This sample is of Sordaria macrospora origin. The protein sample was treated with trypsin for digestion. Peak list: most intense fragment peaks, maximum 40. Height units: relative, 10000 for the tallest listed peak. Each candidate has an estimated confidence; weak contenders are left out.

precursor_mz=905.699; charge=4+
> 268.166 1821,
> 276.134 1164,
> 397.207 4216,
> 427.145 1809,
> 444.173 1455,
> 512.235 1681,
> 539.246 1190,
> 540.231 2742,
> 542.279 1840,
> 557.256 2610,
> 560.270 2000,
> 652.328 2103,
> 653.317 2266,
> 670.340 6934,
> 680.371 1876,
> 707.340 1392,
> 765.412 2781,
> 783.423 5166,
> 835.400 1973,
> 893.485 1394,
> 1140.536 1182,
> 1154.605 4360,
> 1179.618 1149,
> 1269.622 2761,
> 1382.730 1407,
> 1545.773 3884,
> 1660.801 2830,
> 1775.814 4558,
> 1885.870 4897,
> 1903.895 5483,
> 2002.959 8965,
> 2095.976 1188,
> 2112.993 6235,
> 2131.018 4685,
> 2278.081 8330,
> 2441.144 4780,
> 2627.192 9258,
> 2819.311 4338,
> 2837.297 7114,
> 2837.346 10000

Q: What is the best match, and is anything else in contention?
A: QAEDILIPLGEYFQVQDDYLDNFGRPEHIGK [very high, 99%]

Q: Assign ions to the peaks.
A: 680.371 y6 | 893.485 y8 | 1154.605 y10 | 1269.622 y11 | 1545.773 y13 | 1660.801 y14 | 1775.814 y15 | 1903.895 y16 | 2002.959 y17 | 2131.018 y18 | 2278.081 y19 | 2441.144 y20 | 2627.192 y22 | 2837.346 y24 | 444.173 b4 | 557.256 b5 | 670.340 b6 | 783.423 b7 | 1179.618 b11 | 1885.870 y16-18 | 2112.993 y18-18 | 2819.311 y24-18 | 427.145 b4-17 | 539.246 b5-18 | 540.231 b5-17 | 652.328 b6-18 | 653.317 b6-17 | 765.412 b7-18 | 268.166 int PLG | 276.134 int FQ | 397.207 int PLGE | 560.270 int PLGEY | 707.340 int PLGEYF